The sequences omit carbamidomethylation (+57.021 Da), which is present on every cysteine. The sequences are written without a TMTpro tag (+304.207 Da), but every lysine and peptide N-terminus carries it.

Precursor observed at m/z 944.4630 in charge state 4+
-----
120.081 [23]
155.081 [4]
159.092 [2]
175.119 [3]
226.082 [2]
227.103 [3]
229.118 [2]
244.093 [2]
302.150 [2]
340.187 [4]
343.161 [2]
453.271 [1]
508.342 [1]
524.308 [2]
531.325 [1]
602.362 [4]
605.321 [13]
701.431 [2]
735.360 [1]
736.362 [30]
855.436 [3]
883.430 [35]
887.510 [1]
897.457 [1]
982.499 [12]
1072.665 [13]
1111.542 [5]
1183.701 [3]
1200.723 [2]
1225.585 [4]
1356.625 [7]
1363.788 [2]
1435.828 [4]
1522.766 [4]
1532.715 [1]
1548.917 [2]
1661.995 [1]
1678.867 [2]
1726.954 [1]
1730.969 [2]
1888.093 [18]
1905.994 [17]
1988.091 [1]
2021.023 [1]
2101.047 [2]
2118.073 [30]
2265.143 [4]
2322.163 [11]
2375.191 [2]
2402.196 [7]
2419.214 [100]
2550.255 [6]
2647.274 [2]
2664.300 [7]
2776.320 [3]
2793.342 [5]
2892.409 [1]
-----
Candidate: GGADMFVENMPGFPDNIRPSSSGGYWVAAATIR
Est. probability: 0.99
Chemical formula: C161[13C]7H253N43[15N]2O50S2; Calculated monoisotopic mass: 3773.8255 Da; Explained intensity: 84%; Bonds covered: 19 of 32; Measured neutral mass: 3773.823 Da; Stretches of unproven order: G1-D4, N16-I17, P19-Y25, A29-I32
Peak labels:
175.119  y1
531.325  y5
602.362  y6
701.431  y7
887.510  y8
1522.766  y15
1678.867  y16
1905.994  y18
2021.023  y19
2118.073  y20
2265.143  y21
2322.163  y22
2419.214  y23
2550.255  y24
2664.300  y25
2793.342  y26
2892.409  y27
605.321  b4
736.362  b5
883.430  b6
982.499  b7
1111.542  b8
1225.585  b9
1356.625  b10
2101.047  y20-NH3
2402.196  y23-NH3
2647.274  y25-NH3
2776.320  y26-NH3
855.436  a6
155.081  int(PG)
226.082  int(EN-H2O)
229.118  int(VE)
244.093  int(EN)
302.150  int(PGF)
343.161  int(VEN)
120.081  imm. F
159.092  imm. W

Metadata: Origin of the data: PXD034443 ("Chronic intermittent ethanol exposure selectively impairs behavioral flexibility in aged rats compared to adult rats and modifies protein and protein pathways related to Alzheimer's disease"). Sampled organism(s): Rattus norvegicus. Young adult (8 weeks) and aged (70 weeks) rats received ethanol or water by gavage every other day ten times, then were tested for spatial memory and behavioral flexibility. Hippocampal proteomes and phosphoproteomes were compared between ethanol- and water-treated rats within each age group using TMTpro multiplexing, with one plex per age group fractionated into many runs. Proteolysis was carried out with trypsin. Tandem mass spectra were obtained on Q Exactive HF.